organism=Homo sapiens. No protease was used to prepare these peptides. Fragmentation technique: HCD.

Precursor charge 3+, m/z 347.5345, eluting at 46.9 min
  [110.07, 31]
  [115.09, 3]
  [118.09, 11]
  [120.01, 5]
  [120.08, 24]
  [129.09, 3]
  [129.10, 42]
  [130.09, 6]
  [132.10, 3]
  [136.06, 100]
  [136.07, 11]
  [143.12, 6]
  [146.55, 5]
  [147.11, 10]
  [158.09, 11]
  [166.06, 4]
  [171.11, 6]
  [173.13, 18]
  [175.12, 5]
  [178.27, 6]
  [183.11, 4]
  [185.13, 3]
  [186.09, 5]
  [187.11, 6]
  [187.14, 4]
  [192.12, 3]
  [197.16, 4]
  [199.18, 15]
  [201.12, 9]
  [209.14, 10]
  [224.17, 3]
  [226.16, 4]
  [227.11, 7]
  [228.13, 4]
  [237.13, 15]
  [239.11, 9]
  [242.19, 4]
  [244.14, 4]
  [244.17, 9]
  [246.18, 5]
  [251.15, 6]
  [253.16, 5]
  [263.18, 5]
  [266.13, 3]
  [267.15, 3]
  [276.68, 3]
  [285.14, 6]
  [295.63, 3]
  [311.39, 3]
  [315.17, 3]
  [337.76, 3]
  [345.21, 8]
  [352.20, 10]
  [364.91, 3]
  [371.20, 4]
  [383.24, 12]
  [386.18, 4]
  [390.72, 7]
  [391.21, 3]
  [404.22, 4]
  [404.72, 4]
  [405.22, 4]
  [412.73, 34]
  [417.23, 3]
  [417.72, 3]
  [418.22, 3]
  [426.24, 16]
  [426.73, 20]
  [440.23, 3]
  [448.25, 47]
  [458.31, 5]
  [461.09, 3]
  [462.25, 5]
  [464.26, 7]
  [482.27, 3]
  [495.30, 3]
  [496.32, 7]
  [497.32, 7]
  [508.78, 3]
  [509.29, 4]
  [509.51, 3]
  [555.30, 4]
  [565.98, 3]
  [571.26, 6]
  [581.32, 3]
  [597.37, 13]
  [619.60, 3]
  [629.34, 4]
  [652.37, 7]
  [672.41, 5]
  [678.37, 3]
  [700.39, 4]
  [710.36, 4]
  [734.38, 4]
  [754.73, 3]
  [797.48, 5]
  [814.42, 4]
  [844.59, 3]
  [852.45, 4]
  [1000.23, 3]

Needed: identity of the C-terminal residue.
K (lysine).

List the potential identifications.
* LINAFHTPK (prob. 0.99)

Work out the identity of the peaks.
y1 147.11; y2 244.17; y3 345.21; y4 482.27; y5 629.34; y5(2+) 315.17; y6 700.39; y7 814.42; y8(2+) 464.26; y1-H2O 129.10; y1-NH3 130.09; y2-H2O 226.16; b6-H2O 678.37; a2 199.18; immonium H 110.07; immonium F 120.08

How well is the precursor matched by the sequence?
Against the calculated m/z of 347.5344, the error is +0.2 ppm.

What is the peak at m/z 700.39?
The ion at m/z 700.39 is y6, corresponding to the last 6 residues (AFHTPK), charge 1+.